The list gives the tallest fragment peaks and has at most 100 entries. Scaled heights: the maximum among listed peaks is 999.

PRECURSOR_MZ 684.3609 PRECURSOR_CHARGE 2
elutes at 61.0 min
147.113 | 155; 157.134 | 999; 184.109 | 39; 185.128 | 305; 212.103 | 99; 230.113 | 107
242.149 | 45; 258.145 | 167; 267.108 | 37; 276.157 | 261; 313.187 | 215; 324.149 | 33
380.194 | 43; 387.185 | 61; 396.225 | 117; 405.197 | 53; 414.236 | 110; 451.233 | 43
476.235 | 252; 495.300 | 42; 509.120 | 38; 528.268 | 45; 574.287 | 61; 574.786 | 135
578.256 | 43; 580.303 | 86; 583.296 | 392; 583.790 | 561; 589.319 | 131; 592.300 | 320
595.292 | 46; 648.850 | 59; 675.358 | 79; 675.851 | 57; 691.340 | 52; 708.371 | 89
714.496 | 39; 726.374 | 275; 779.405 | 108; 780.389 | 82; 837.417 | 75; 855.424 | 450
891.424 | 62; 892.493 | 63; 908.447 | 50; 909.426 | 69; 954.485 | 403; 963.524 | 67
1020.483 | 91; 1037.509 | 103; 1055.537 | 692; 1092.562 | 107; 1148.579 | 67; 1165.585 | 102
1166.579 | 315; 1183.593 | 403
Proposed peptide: AIQTVEHIAEEK, very strong
Molecular formula: C59H98N16O21
Error: -1.5 ppm
From protein: Uncharacterized protein (RvY_08067-1, A0A1D1V4G8)
Protein positions: 156-167
Taxon: Ramazzottius varieornatus
Specificity: one end was not made by the enzyme
Assigned peaks: y1 = 147.113; a2 = 157.134; b2 = 185.128; QT-18 internal = 212.103; QT internal = 230.113; IQ internal = 242.149; y2-18 = 258.145; EH internal = 267.108; y2 = 276.157; b3 = 313.187; EHI internal = 380.194; y3-18 = 387.185; b4-18 = 396.225; y3 = 405.197; b4 = 414.236; y4 = 476.235; b5-18 = 495.300; y9^2 = 528.268; y10-18^2 = 583.296; y10-17^2 = 583.790; y5 = 589.319; y10^2 = 592.300; y11^2 = 648.850; precursor-18^2 = 675.358; precursor-17^2 = 675.851; y6-18 = 708.371; y6 = 726.374; b7 = 779.405; y7-18 = 837.417; y7 = 855.424; b8 = 892.493; y8 = 954.485; b9 = 963.524; y9-18 = 1037.509; y9 = 1055.537; b10 = 1092.562; y10-18 = 1165.585; y10-17 = 1166.579; y10 = 1183.593

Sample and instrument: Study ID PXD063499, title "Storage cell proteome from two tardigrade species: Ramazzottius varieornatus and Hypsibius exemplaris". The study's record names Ramazzottius varieornatus and Hypsibius exemplaris. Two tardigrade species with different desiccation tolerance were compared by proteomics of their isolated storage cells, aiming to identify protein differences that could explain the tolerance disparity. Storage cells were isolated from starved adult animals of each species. Recorded for this sample: material: storage cells; treatment: starved 48 h. The digest was prepared with trypsin. Mass spectrometer Orbitrap Exploris 480, fragmentation HCD.